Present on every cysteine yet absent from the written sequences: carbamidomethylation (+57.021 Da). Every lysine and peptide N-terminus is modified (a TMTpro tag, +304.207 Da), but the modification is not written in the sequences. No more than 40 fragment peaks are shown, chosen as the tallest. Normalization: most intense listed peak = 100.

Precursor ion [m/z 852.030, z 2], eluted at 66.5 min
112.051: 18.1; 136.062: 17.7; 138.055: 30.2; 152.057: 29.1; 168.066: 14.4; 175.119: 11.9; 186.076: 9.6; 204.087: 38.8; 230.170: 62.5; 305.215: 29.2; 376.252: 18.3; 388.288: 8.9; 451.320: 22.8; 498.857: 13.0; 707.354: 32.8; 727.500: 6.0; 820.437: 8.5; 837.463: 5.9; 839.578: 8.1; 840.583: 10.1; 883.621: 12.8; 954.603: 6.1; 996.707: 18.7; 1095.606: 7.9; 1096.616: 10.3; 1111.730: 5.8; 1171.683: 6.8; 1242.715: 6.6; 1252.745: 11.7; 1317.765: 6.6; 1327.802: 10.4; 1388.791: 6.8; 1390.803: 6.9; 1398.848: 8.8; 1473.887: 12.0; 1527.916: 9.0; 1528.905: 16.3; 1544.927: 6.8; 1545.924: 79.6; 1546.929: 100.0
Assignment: ASEDLKK (confidence 99%)
Modifications: only the fixed ones
Molecular formula: C57[13C]21H134N12[15N]6O22
Share of listed intensity explained: 23%
Cleavages seen: 5 of 6
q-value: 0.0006
Annotation: 305.215 is cleaved tag; 376.252 is b1; 451.320 is y1; 707.354 is b4; 820.437 is b5; 883.621 is y2; 996.707 is y3; 1111.730 is y4; 1252.745 is b6; 1327.802 is y6

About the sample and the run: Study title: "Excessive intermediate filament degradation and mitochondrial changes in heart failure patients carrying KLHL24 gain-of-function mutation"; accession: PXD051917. The sample derives from Homo sapiens. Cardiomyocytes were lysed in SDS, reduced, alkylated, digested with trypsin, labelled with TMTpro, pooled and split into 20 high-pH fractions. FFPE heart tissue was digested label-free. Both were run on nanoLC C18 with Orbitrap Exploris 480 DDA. Protease: trypsin. These are HCD spectra acquired on Orbitrap Exploris 480.